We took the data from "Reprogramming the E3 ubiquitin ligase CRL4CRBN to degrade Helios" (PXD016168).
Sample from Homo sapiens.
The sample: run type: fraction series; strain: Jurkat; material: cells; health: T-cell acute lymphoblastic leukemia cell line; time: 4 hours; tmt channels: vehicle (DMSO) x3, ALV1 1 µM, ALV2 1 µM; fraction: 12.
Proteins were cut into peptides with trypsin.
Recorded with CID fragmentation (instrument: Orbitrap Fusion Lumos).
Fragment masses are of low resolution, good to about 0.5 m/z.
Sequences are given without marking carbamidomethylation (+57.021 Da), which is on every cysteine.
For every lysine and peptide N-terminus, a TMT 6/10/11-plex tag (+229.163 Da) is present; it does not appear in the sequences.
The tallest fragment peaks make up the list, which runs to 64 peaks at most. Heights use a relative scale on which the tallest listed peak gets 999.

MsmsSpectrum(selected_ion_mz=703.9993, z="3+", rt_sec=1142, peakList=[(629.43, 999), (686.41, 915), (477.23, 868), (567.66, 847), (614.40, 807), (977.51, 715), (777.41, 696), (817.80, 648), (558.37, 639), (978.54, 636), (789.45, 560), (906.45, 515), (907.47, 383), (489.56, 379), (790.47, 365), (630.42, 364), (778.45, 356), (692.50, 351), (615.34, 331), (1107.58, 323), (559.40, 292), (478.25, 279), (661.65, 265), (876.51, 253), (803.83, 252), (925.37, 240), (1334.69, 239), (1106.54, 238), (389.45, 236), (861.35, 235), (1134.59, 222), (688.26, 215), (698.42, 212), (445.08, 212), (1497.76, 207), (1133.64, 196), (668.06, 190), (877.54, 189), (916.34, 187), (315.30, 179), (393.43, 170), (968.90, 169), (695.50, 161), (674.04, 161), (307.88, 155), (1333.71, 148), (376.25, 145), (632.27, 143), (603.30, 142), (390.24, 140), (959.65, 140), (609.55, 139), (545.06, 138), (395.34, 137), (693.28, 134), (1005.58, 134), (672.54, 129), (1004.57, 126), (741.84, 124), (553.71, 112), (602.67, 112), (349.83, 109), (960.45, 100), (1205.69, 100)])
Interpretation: ASGLACSQEAEYHSQSR (near certain, 99%)
Modified residues: only the fixed ones; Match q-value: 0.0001; Source protein: Abnormal spindle-like microcephaly-associated protein (ASPM, Q8IZT6); Species: Homo sapiens; Residues the ladder does not order: A1-L4
Peaks accounted for: 307.88 y5²⁺, 389.45 y6²⁺, 390.24 y3, 477.23 y4, 478.25 y4 iso1, 489.56 y8²⁺, 553.71 y9²⁺, 558.37 b4, 559.40 b4 iso1, 567.66 b9²⁺, 614.40 y5, 615.34 y5 iso1, 629.43 b5, 630.42 b5 iso1, 661.65 y11²⁺, 698.42 precursor-H2O³⁺, 777.41 y6, 778.45 y6 iso1, 789.45 b6, 790.47 b6 iso1, 817.80 b13²⁺, 876.51 b7, 906.45 y7, 907.47 y7 iso1, 925.37 b15²⁺, 959.65 b16-H2O²⁺, 968.90 b16²⁺, 977.51 y8, 1004.57 b8, 1106.54 y9, 1133.64 b9, 1333.71 b11